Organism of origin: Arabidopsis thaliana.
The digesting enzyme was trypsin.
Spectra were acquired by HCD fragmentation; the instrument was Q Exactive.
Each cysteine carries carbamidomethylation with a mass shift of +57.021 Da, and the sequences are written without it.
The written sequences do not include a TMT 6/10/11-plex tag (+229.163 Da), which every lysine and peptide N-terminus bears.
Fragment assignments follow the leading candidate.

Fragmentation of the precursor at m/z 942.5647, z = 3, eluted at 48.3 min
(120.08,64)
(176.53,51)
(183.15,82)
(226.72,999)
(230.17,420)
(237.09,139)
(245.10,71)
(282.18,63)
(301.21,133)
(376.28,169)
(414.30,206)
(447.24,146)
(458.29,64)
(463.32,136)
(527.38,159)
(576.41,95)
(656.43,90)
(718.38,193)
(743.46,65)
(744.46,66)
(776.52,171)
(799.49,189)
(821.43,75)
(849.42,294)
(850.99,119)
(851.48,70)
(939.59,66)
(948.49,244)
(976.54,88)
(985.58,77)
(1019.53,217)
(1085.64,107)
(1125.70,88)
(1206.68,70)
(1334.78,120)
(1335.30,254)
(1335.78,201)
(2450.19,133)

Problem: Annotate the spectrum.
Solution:
376.28: y1
463.32: y2
576.41: y3
776.52: y5
1125.70: y8
799.49: y10^2
985.58: y14^2
1085.64: y16^2
1206.68: y18^2
301.21: b1
414.30: b2
527.38: b3
656.43: b4
743.46: b5
850.99: b12^2
976.54: y14-H2O^2
230.17: tag ion

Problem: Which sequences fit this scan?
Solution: ALIESIGSLDKDSYVSLLSK
Confidence: near certain

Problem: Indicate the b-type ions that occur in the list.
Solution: b1, b2, b3, b4, b5 and b12.

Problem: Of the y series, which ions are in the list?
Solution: y1, y2, y3, y5, y8, y10, y14, y16 and y18.

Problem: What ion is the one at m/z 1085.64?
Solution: Identity of m/z 1085.64: y16^2 - the last 16 residues (SIGSLDKDSYVSLLSK), charge 2+.

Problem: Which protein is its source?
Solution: Acetylornithine deacetylase (At4g17830, Q9C5C4), residues 7 to 26; the same sequence is also encoded elsewhere (other genes: 3).